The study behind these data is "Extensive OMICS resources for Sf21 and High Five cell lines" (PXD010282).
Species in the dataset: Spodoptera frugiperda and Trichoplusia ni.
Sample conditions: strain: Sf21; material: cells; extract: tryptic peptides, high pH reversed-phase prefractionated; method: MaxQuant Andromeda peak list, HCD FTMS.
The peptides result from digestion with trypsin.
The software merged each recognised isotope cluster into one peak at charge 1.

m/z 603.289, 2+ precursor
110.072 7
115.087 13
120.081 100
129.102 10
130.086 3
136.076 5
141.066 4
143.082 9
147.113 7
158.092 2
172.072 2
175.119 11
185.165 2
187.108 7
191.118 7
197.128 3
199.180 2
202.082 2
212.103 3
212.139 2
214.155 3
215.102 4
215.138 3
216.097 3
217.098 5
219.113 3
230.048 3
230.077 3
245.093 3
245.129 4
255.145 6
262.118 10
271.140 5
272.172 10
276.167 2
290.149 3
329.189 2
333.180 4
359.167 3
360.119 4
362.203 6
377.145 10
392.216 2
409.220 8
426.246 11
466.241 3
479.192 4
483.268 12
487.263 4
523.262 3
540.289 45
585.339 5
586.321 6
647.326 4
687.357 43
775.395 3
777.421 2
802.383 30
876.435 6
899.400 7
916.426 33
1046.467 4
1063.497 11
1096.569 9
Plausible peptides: {"AAFNDFGGPGPR": 0.99}
Elemental formula: C54H76N16O16; Calculated mass: 1204.5625 Da; Intensity explained: 72%; Bond coverage: 9 of 11; Observed mass: 1204.563 Da
Peaks accounted for:
ion	m/z
a2	115.087
Imm-F	120.081
b2	143.082
y1-NH3	158.092
y1	175.119
AF-CO internal	191.118
ND-CO internal	202.082
GGP internal	212.103
AF internal	219.113
ND internal	230.077
y2-NH3	255.145
FN internal	262.118
y2	272.172
b3	290.149
FND internal	377.145
y4-NH3	409.220
y4	426.246
y5-NH3	466.241
y5	483.268
y6-NH3	523.262
y6	540.289
y7	687.357
y8	802.383
y9-NH3	899.400
y9	916.426
y10-NH3	1046.467
y10	1063.497